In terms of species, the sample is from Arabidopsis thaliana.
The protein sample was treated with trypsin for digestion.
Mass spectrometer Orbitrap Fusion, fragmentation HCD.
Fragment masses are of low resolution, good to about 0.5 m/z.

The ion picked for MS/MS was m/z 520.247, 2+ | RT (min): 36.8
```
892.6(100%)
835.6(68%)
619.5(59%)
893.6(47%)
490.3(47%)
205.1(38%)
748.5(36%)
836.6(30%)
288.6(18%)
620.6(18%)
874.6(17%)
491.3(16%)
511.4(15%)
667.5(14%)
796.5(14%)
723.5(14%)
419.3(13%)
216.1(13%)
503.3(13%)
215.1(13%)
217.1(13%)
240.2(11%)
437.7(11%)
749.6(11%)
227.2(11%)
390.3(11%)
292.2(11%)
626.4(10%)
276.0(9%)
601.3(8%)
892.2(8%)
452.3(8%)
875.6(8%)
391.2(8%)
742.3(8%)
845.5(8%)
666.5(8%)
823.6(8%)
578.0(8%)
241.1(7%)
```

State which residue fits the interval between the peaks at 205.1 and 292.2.
Difference 87.1, in line with serine (S) (residue mass 87.0).

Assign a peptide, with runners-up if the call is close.
FGSEEAMIR (0.99)

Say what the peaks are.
[(205.1, "b2"), (288.6, "y2"), (292.2, "b3"), (419.3, "y3"), (490.3, "y4"), (491.3, "y4 13C"), (511.4, "p-H2O^2+"), (619.5, "y5"), (620.6, "y5 13C"), (748.5, "y6"), (749.6, "y6 13C"), (835.6, "y7"), (836.6, "y7 13C"), (874.6, "y8-H2O"), (892.6, "y8"), (893.6, "y8 13C")]

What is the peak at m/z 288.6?
Peak at m/z 288.6, assigned y2: the last 2 residues (IR), charge 1+.